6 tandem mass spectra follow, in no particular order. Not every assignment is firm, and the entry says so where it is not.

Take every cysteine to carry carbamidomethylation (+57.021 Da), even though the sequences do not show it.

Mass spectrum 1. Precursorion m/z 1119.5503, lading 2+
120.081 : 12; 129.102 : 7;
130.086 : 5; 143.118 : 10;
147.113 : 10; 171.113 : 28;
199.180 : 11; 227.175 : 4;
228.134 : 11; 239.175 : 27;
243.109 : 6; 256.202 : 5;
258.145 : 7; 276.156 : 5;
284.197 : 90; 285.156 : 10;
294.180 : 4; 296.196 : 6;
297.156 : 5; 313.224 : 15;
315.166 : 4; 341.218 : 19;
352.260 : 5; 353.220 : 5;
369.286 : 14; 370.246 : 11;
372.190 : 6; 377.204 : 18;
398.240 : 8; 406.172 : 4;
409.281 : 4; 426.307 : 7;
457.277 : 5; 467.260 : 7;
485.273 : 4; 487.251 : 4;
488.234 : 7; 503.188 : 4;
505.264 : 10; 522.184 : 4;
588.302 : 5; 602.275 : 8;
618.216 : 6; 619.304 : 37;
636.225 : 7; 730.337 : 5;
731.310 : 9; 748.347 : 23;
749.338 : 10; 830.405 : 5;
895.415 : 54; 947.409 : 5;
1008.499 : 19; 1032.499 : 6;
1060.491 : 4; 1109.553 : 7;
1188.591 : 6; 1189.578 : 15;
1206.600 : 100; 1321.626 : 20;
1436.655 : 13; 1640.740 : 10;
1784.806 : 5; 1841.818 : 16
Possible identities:
  IGIIGGSGFDDPTLFENQTEK (75%)
Fragment matches: 120.081 = immonium F, 129.102 = y1-H2O+, 130.086 = y1-NH3+, 143.118 = a2+, 147.113 = y1+, 171.113 = b2+, 199.180 = int(II-CO), 227.175 = int(II), 228.134 = int(IGG), 243.109 = int(NQ), 256.202 = a3+, 258.145 = y2-H2O+, 276.156 = y2+, 284.197 = b3+, 315.166 = int(IGGS), 341.218 = int(GIIG), 377.204 = y3+, 487.251 = y4-H2O+, 488.234 = y4-NH3+, 505.264 = y4+, 588.302 = int(PTLFE), 602.275 = y5-NH3+, 619.304 = y5+, 730.337 = y6-H2O+, 748.347 = y6+, 895.415 = y7+, 1008.499 = y8+, 1032.499 = b11+, 1109.553 = y9+, 1188.591 = y10-H2O+, 1189.578 = y10-NH3+, 1206.600 = y10+, 1321.626 = y11+, 1436.655 = y12+, 1640.740 = y14+, 1784.806 = y16+, 1841.818 = y17+

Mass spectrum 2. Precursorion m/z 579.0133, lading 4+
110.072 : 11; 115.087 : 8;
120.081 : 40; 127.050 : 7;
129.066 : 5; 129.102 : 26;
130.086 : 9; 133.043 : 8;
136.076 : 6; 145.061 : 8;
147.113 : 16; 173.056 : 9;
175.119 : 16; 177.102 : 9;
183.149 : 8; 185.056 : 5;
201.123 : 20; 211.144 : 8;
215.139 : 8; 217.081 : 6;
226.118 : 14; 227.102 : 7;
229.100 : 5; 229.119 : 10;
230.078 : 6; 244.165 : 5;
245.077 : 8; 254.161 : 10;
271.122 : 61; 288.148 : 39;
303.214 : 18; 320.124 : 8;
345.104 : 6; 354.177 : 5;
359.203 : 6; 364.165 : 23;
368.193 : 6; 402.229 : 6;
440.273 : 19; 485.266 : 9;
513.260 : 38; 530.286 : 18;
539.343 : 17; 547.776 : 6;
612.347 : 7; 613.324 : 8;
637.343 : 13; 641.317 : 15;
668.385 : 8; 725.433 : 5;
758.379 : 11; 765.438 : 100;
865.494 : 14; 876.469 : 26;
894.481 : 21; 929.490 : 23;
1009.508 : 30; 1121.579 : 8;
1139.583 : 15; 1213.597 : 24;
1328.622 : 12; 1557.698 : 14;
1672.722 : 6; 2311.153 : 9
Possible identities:
  MRPQQN[Deamidated]GGDDGFDEPEVHRK (95%)
Fragment matches: 110.072 = immonium H, 120.081 = immonium F, 129.102 = y1-H2O+, 130.086 = y1-NH3+, 145.061 = int(N[Deamidated]G-CO), 147.113 = y1+, 173.056 = int(N[Deamidated]G), 201.123 = int(EV-CO), 217.081 = int(DE-CO), 226.118 = int(PQ), 227.102 = int(EP), 229.119 = int(EV), 230.078 = int(N[Deamidated]GG), 245.077 = int(DE), 254.161 = int(RP), 271.122 = b2-NH3+, 288.148 = b2+, 303.214 = y2+, 320.124 = int(DGF), 345.104 = int(N[Deamidated]GGD), 354.177 = int(PQQ), 440.273 = y3+, 485.266 = a4+, 513.260 = b4+, 539.343 = y4+, 613.324 = a5+, 641.317 = b5+, 668.385 = y5+, 765.438 = y6+, 876.469 = y7-H2O+, 894.481 = y7+, 1009.508 = y8+, 1213.597 = y10+, 1328.622 = y11+, 1557.698 = y14+, 1672.722 = y15+

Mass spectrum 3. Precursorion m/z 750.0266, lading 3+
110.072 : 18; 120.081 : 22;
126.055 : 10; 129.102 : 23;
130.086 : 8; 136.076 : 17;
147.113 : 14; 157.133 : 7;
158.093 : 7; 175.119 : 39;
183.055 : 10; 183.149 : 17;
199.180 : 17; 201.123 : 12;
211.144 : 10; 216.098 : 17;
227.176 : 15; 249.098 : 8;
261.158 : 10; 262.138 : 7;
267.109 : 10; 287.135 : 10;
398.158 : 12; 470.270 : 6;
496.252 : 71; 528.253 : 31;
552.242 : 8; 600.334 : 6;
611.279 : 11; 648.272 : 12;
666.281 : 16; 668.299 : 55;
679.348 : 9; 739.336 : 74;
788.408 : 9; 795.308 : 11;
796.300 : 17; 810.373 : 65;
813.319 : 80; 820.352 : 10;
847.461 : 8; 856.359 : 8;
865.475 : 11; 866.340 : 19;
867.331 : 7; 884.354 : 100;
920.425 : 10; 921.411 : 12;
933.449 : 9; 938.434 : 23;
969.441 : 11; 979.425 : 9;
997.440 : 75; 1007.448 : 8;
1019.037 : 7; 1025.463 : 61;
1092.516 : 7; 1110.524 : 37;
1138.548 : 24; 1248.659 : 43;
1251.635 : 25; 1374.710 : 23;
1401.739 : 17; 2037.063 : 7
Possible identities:
  EHGDLNM[Oxidation]AILLSQAAGDSSFR (75%)
Fragment matches: 110.072 = immonium H, 120.081 = immonium F, 158.093 = y1-NH3+, 175.119 = y1+, 199.180 = int(IL-CO), 201.123 = int(LS), 216.098 = int(SQ), 227.176 = int(IL), 249.098 = b2-H2O+, 267.109 = b2+, 287.135 = int(SQA), 398.158 = b7-H2O++, 496.252 = y4+, 552.242 = b5+, 611.279 = y5+, 648.272 = b6-H2O+, 666.281 = b6+, 668.299 = y6+, 739.336 = y7+, 795.308 = b7-H2O+, 796.300 = b7-NH3+, 810.373 = y8+, 813.319 = b7+, 820.352 = b8-CH4SO+, 856.359 = a8+, 866.340 = b8-H2O+, 867.331 = b8-NH3+, 884.354 = b8+, 920.425 = b18++, 921.411 = y9-NH3+, 938.434 = y9+, 969.441 = a9+, 979.425 = b9-H2O+, 997.440 = b9+, 1007.448 = y10-H2O+, 1025.463 = y10+, 1092.516 = b10-H2O+, 1110.524 = b10+, 1138.548 = y11+, 1251.635 = y12+

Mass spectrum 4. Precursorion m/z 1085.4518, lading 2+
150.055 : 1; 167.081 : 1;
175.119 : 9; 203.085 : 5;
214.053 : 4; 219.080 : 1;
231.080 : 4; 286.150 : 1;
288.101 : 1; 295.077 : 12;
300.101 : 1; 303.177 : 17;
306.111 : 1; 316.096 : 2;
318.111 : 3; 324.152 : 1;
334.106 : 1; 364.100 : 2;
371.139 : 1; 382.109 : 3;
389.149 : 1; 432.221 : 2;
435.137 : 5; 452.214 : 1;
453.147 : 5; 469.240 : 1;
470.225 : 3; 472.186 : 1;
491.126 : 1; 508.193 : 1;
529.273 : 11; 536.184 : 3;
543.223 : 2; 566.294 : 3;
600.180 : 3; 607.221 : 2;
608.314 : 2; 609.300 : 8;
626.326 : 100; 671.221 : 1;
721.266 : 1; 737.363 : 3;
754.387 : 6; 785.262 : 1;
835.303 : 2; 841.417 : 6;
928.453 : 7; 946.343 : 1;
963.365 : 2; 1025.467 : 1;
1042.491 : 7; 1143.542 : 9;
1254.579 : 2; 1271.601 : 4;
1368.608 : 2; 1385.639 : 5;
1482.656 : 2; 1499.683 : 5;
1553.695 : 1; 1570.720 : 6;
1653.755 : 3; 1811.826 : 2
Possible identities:
  MM[Dioxidation]SAM[Oxidation]ANNQTNSSQPPEQR (60%)
  M[Dioxidation]MSAM[Oxidation]ANNQTNSSQPPEQR (30%)
Fragment matches for the first candidate: 175.119 = y1+, 219.080 = int(AM[Oxidation]), 286.150 = y2-NH3+, 288.101 = int(SAM[Oxidation]-H2O), 295.077 = b2+, 303.177 = y2+, 306.111 = int(SAM[Oxidation]), 364.100 = b3-H2O+, 382.109 = b3+, 432.221 = y3+, 435.137 = b4-H2O+, 452.214 = int(QPPE), 453.147 = b4+, 529.273 = y4+, 536.184 = b5-CH4SO+, 600.180 = b5+, 607.221 = b6-CH4SO+, 608.314 = y5-H2O+, 609.300 = y5-NH3+, 626.326 = y5+, 671.221 = b6+, 721.266 = b7-CH4SO+, 737.363 = y6-NH3+, 754.387 = y6+, 785.262 = b7+, 835.303 = b8-CH4SO+, 841.417 = y7+, 928.453 = y8+, 963.365 = b9-CH4SO+, 1025.467 = y9-NH3+, 1042.491 = y9+, 1143.542 = y10+, 1254.579 = y11-NH3+, 1271.601 = y11+, 1368.608 = y12-NH3+, 1385.639 = y12+, 1482.656 = y13-NH3+, 1499.683 = y13+, 1553.695 = y14-NH3+, 1570.720 = y14+, 1653.755 = y15-CH4SO+, 1811.826 = y17-CH4SO+

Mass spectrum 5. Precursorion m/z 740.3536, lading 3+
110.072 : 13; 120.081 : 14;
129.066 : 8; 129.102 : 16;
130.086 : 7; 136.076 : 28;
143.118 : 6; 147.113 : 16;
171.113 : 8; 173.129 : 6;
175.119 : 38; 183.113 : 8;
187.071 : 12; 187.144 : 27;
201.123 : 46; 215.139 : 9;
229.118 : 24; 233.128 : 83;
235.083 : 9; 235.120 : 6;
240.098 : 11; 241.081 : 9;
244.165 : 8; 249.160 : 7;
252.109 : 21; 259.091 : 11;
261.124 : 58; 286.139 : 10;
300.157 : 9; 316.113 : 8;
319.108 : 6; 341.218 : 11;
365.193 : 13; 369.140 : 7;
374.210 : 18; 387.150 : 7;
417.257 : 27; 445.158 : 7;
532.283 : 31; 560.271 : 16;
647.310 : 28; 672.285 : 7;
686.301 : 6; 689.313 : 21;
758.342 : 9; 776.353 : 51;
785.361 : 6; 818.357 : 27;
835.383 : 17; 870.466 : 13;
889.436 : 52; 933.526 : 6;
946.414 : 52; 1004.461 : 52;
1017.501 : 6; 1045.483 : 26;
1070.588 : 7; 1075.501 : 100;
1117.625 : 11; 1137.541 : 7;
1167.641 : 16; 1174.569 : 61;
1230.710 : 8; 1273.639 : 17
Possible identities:
  PYLGEEEQVVADIEDDNKR (99%)
Fragment matches: 136.076 = immonium Y, 143.118 = int(LG-CO), 171.113 = int(LG), 175.119 = y1+, 187.071 = int(GE), 201.123 = int(DI-CO), 229.118 = int(DI), 233.128 = a2+, 241.081 = int(EE-H2O), 259.091 = int(EE), 261.124 = b2+, 286.139 = int(VAD), 300.157 = int(LGE), 316.113 = int(GEE), 369.140 = int(EEQ-H2O), 374.210 = b3+, 387.150 = int(EEQ), 417.257 = y3+, 445.158 = int(GEEE), 532.283 = y4+, 560.271 = b5+, 647.310 = y5+, 689.313 = b6+, 758.342 = y6-H2O+, 776.353 = y6+, 818.357 = b7+, 889.436 = y7+, 946.414 = b8+, 1004.461 = y8+, 1045.483 = b9+, 1075.501 = y9+, 1174.569 = y10+, 1273.639 = y11+

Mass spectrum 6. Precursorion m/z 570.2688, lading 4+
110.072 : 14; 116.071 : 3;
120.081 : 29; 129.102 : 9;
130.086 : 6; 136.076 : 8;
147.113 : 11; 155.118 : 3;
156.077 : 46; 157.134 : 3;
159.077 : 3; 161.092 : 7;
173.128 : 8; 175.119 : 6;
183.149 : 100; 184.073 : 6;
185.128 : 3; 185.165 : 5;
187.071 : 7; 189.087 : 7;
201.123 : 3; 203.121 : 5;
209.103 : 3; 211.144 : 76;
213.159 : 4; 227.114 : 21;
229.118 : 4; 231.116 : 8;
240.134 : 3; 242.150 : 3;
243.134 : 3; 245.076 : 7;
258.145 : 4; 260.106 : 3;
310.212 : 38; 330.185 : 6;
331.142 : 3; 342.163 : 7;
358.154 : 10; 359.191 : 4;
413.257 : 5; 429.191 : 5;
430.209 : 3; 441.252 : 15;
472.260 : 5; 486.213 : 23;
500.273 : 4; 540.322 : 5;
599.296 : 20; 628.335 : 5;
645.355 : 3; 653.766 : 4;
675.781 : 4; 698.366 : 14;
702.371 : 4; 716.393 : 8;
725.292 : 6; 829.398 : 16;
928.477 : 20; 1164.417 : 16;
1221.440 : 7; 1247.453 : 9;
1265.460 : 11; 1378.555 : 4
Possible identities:
  TSIDAFDNFDTIALAQQLEK and a calcium ion in place of two protons (+37.947 Da), position not fixed by the fragments (40%)
Fragment matches: 120.081 = immonium F, 129.102 = y1-H2O+, 130.086 = y1-NH3+, 147.113 = y1+, 161.092 = a2+, 189.087 = b2+, 258.145 = y2-H2O+, 500.273 = y4-NH3+, 628.335 = y5-NH3+, 645.355 = y5+, 716.393 = y6+, 1164.417 = b10+, 1247.453 = b11-H2O+, 1265.460 = b11+, 1378.555 = b12+

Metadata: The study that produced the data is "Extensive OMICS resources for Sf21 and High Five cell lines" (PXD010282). Species listed for the study: Spodoptera frugiperda and Trichoplusia ni. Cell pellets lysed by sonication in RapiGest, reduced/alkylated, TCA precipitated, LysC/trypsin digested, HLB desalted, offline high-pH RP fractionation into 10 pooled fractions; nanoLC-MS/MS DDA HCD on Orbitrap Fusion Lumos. Enzymatic digestion was performed using trypsin. Multiply charged fragments may be listed at their singly charged m/z, since the data were charge-deconvoluted.